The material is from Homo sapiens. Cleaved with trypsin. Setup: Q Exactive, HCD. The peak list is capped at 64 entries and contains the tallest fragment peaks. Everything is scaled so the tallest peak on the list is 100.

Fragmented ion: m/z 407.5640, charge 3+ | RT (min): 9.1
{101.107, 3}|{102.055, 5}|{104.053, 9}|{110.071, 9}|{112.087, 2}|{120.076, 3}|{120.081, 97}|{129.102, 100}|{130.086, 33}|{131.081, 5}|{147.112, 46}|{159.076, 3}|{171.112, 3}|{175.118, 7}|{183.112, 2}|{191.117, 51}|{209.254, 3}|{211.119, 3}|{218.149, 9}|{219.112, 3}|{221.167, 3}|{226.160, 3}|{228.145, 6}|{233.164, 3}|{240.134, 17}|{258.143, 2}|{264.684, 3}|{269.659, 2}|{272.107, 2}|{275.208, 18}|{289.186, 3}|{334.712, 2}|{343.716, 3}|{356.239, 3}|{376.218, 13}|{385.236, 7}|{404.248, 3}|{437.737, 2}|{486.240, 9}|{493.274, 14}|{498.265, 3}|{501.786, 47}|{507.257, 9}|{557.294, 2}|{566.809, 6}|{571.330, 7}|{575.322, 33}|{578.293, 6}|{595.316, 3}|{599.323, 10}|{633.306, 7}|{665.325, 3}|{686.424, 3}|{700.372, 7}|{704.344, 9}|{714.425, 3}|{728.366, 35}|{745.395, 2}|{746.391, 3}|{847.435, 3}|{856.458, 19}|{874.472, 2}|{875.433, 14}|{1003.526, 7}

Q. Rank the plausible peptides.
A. ARKLSSAMSAAK - 99%

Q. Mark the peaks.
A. y1 at 147.11; y2 at 218.15; y3 at 289.19; y4 at 376.22; y5 at 507.26; y6 at 578.29; y7 at 665.33; y11²⁺ at 575.32; b2 at 228.15; b3 at 356.24; b7 at 714.43; b10 at 1003.53; y1-H2O at 129.10; y1-NH3 at 130.09; y9-H2O at 847.44; y11-NH3²⁺ at 566.81; b2-NH3 at 211.12; b4-H2O²⁺ at 226.16; a7 at 686.42; K immonium at 101.11; M immonium at 104.05; R-NH3 immonium at 112.09